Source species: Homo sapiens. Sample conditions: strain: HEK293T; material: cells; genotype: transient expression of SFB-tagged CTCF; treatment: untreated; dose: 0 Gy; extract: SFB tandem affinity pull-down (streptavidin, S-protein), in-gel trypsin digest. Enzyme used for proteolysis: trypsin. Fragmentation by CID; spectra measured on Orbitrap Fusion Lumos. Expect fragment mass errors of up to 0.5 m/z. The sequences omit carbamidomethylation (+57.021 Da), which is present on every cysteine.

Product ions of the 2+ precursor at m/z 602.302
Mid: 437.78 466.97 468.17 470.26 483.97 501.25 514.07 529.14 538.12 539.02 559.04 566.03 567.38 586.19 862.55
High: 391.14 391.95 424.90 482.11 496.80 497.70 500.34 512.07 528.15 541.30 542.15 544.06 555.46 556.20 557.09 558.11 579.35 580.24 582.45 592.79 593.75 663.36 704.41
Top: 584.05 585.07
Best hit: (+27.99)-DVVQAYPEVR
Conf.: 40%
Not ruled out: none
Peak identities: 500.34: y4, 541.30: b5, 704.41: b6, 663.36: y5, 501.25: y4 isotope, 470.26: b4, 862.55: y7